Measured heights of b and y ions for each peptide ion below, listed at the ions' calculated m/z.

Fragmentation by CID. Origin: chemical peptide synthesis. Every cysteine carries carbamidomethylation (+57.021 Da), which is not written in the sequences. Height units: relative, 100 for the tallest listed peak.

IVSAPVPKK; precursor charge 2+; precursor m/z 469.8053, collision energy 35
147.113 1 "y1"
213.160 25 "b2"
236.168 1 "y4²⁺"
275.208 1 "y2"
284.694 3 "y5²⁺"
300.192 4 "b3"
320.213 1 "y6²⁺"
363.729 9 "y7²⁺"
371.229 3 "b4"
372.261 10 "y3"
413.263 7 "y8²⁺"
567.350 3 "b6"
568.382 32 "y5"
639.419 6 "y6"
664.403 1 "b7"
726.451 100 "y7"
792.498 2 "b8"
825.519 3 "y8"

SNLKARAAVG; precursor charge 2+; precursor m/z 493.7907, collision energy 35
175.108 6 "y2"
202.082 60 "b2"
246.145 1 "y3"
315.166 20 "b3"
317.182 1 "y4"
335.703 3 "b6²⁺"
336.711 8 "y7²⁺"
371.222 5 "b7²⁺"
393.253 45 "y8²⁺"
406.741 24 "b8²⁺"
443.261 2 "b4"
450.275 13 "y9²⁺"
456.275 100 "b9²⁺"
473.283 19 "y5"
514.298 7 "b5"
544.320 91 "y6"
670.399 7 "b6"
672.415 79 "y7"
741.437 4 "b7"
785.499 21 "y8"
812.474 18 "b8"

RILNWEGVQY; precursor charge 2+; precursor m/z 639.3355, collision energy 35
182.081 1 "y1"
270.192 1 "b2"
310.140 3 "y2"
342.203 1 "b5²⁺"
383.277 2 "b3"
406.724 1 "b6²⁺"
409.208 1 "y3"
435.235 1 "b7²⁺"
466.230 1 "y4"
484.769 4 "b8²⁺"
497.319 2 "b4"
548.799 100 "b9²⁺"
595.272 1 "y5"
683.399 2 "b5"
781.352 1 "y6"
812.441 3 "b6"
869.463 2 "b7"
895.394 1 "y7"
968.531 9 "b8"
1008.479 1 "y8"
1096.590 2 "b9"

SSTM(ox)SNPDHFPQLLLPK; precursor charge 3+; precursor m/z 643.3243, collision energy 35
244.166 11 "y2"
276.119 2 "b3"
292.213 1 "y5²⁺"
356.242 1 "y6²⁺"
357.250 5 "y3"
404.768 23 "y7²⁺"
423.154 5 "b4"
470.334 3 "y4"
478.302 11 "y8²⁺"
487.188 2 "b9²⁺"
510.186 3 "b5"
546.832 21 "y9²⁺"
560.722 14 "b10²⁺"
583.418 11 "y5"
604.345 6 "y10²⁺"
609.248 9 "b11²⁺"
624.229 11 "b6"
652.872 60 "y11²⁺"
673.278 4 "b12²⁺"
711.476 13 "y6"
721.282 2 "b7"
729.820 3 "b13²⁺"
753.409 100 "y13²⁺"
786.362 11 "b14²⁺"
808.529 50 "y7"
826.927 79 "y14²⁺"
836.309 5 "b8"
842.904 7 "b15²⁺"
891.430 1 "b16²⁺"
955.598 8 "y8"
973.368 2 "b9"
1092.656 2 "y9"
1120.436 2 "b10"
1207.683 1 "y10"
1304.736 1 "y11"
1458.632 1 "b13"

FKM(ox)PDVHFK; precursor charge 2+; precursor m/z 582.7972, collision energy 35
276.171 47 "b2"
294.181 7 "y2"
318.147 1 "b5²⁺"
323.171 2 "y5²⁺"
423.206 26 "b3"
431.240 8 "y3"
436.210 6 "b7²⁺"
445.215 7 "y7²⁺"
509.263 10 "y8²⁺"
509.744 16 "b8²⁺"
520.259 3 "b4"
530.309 41 "y4"
635.286 19 "b5"
645.336 4 "y5"
734.354 5 "b6"
742.388 100 "y6"
871.413 17 "b7"
889.424 87 "y7"
1017.519 2 "y8"
1018.482 10 "b8"

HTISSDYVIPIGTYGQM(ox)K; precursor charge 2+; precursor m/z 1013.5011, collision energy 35
294.148 2 "y2"
352.198 5 "b3"
422.207 1 "y3"
439.230 4 "b4"
479.228 10 "y4"
505.752 2 "y9²⁺"
526.262 6 "b5"
557.282 5 "b10²⁺"
562.294 2 "y10²⁺"
641.289 38 "b6"
642.292 25 "y5"
642.335 25 "b12²⁺"
693.360 2 "y12²⁺"
743.339 11 "y6"
750.874 8 "y13²⁺"
774.391 3 "b14²⁺"
794.390 4 "y14²⁺"
800.361 51 "y7"
804.352 21 "b7"
894.448 3 "y16²⁺"
903.421 100 "b8"
913.445 14 "y8"
940.448 24 "b17²⁺"
1010.498 1 "y9"
1016.505 12 "b9"
1113.557 8 "b10"
1123.582 70 "y10"
1222.650 20 "y11"
1226.642 23 "b11"
1283.663 6 "b12"
1384.711 11 "b13"
1385.713 43 "y12"
1500.740 5 "y13"
1547.774 9 "b14"
1587.772 10 "y14"
1604.796 1 "b15"
1674.804 9 "y15"
1732.854 3 "b16"
1787.888 13 "y16"
1879.890 1 "b17"
1888.936 1 "y17"

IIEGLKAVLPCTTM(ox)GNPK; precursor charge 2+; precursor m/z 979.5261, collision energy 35
356.218 1 "b3"
358.208 1 "y3"
413.239 7 "b4"
415.230 2 "y4"
469.308 2 "b9²⁺"
511.226 1 "y9²⁺"
526.324 8 "b5"
562.265 1 "y5"
597.849 1 "b11²⁺"
617.302 1 "y11²⁺"
648.373 1 "b12²⁺"
654.419 6 "b6"
663.313 2 "y6"
716.868 8 "y13²⁺"
725.456 18 "b7"
764.361 2 "y7"
772.415 1 "b14²⁺"
773.410 1 "y14²⁺"
801.921 10 "y15²⁺"
824.524 31 "b8"
857.947 3 "b16²⁺"
866.442 8 "y16²⁺"
906.473 3 "b17²⁺"
922.984 4 "y17²⁺"
924.391 4 "y8"
937.608 63 "b9"
1021.444 100 "y9"
1034.661 1 "b10"
1134.528 50 "y10"
1194.692 2 "b11"
1233.597 26 "y11"
1295.739 2 "b12"
1304.634 36 "y12"
1396.787 2 "b13"
1432.729 9 "y13"
1543.822 1 "b14"
1545.813 1 "y14"
1600.844 1 "b15"
1602.834 1 "y15"
1714.887 8 "b16"
1731.877 1 "y16"
1811.939 1 "b17"

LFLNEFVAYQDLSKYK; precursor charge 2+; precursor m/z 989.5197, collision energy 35
310.176 5 "y2"
374.244 3 "b3"
438.271 3 "y3"
488.287 3 "b4"
522.772 1 "y8²⁺"
525.303 10 "y4"
558.290 2 "y9²⁺"
617.329 7 "b5"
638.387 15 "y5"
681.359 4 "y11²⁺"
745.880 5 "y12²⁺"
753.414 15 "y6"
764.398 6 "b6"
802.901 18 "y13²⁺"
834.935 1 "b14²⁺"
859.443 54 "y14²⁺"
863.466 14 "b7"
881.473 22 "y7"
916.467 5 "b15²⁺"
932.978 19 "y15²⁺"
934.503 11 "b8"
1044.536 47 "y8"
1097.567 9 "b9"
1115.573 100 "y9"
1214.642 49 "y10"
1225.625 4 "b10"
1340.652 6 "b11"
1361.710 41 "y11"
1453.736 3 "b12"
1490.753 12 "y12"
1540.768 2 "b13"
1604.796 9 "y13"
1668.863 3 "b14"
1717.880 3 "y14"
1831.927 5 "b15"